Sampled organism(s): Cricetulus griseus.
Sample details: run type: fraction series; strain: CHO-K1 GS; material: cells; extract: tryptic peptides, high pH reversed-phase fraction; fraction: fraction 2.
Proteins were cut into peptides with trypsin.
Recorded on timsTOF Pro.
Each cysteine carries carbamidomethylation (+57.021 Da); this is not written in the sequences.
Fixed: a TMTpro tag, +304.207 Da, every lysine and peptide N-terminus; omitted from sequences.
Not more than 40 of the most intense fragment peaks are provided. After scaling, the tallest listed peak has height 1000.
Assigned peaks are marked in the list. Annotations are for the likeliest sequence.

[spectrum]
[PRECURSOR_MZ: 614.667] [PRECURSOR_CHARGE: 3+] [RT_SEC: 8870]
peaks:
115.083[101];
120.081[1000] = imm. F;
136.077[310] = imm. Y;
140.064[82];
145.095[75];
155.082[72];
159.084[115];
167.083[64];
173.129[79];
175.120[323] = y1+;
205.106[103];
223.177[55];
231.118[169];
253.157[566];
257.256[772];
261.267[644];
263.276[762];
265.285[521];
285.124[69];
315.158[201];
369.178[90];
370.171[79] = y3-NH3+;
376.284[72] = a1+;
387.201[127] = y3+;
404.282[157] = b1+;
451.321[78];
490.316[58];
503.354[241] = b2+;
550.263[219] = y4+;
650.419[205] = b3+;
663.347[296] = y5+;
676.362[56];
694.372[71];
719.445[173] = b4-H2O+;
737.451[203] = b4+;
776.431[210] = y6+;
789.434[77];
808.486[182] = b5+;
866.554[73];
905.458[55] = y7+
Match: VVFSAEELIYPDR
P(correct): 99%
PTMs: only the fixed ones | Elemental formula: C79[13C]7H133N17[15N]2O25 | Theoretical neutral mass: 1840.9896 Da | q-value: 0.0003 | Residues the ladder does not order: P11-D12